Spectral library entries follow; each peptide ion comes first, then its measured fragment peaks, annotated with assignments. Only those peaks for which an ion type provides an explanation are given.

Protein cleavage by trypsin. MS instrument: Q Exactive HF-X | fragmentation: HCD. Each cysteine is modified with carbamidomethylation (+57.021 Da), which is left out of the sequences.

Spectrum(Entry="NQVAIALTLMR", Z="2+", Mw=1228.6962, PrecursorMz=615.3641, data=[(171.115,479,"int VA"),(175.121,955,"y(1)+"),(215.117,480,"a(2)+"),(226.085,3342,"b(2)-NH3+"),(243.112,9999,"b(2)+"),(325.155,1236,"b(3)-NH3+"),(342.182,4289,"b(3)+"),(396.193,823,"b(4)-NH3+"),(413.220,1516,"b(4)+"),(419.251,399,"y(3)+"),(520.299,1514,"y(4)+"),(633.384,1682,"y(5)+"),(704.422,4851,"y(6)+"),(817.508,4021,"y(7)+"),(888.545,9140,"y(8)+"),(987.615,6274,"y(9)+")])
How sure: 99%

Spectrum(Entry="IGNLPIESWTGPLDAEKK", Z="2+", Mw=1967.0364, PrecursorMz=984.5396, data=[(129.104,1153,"y(1)-H2O+"),(147.115,527,"y(1)+"),(171.115,505,"b(2)+"),(183.152,854,"int LP-CO"),(200.142,882,"int NL-CO"),(211.147,670,"int LP"),(228.137,652,"int NL"),(275.211,1106,"y(2)+"),(285.160,9999,"b(3)+"),(340.192,973,"int PIE"),(370.250,4272,"a(4)+"),(398.246,2023,"b(4)+"),(475.294,1352,"y(4)+"),(478.272,489,"b(5)-NH3+"),(495.303,550,"b(5)+"),(590.323,685,"y(5)+"),(737.429,590,"b(7)+"),(785.920,4035,"y(14)++"),(800.463,833,"y(7)+"),(842.462,856,"y(15)++"),(857.484,2208,"y(8)+"),(958.535,1842,"y(9)+"),(975.535,490,"precursor-H2O++"),(976.032,689,"precursor-NH3++"),(1144.616,1075,"y(10)+"),(1231.649,2123,"y(11)+"),(1360.693,1177,"y(12)+"),(1473.778,477,"y(13)+"),(1570.834,4892,"y(14)+")])
How sure: 99%